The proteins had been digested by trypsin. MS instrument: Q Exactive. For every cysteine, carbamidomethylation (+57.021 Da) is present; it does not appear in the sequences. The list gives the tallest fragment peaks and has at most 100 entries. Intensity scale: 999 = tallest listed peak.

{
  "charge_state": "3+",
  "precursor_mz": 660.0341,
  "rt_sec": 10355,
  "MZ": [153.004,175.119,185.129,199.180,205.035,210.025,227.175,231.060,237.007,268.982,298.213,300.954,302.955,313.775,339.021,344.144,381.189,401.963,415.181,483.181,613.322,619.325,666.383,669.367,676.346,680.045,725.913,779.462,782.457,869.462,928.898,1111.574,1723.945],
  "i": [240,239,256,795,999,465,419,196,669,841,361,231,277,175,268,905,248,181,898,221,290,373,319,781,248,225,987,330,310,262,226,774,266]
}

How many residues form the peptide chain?
The peptide is 17 residues long.

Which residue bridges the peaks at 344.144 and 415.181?
Difference 71.037, in line with alanine (A) (residue mass 71.037).

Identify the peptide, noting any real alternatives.
DDIAIILINQHIAEMIR (confident, 99%)

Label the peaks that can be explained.
  175.119 y1
  185.129 int. IA
  199.180 int. II-CO
  227.175 int. II
  231.060 b2
  298.213 int. IAI
  344.144 b3
  415.181 b4
  619.325 y5
  669.367 y11 2+
  725.913 y12 2+
  782.457 y13 2+
  869.462 y7
  1111.574 y9

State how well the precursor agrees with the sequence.
The m/z should be 660.0312 in theory, so the error is +4.4 ppm.

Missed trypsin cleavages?
Zero missed sites.

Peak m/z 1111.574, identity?
Identity of m/z 1111.574: y9 - the last 9 residues (NQHIAEMIR), charge 1+.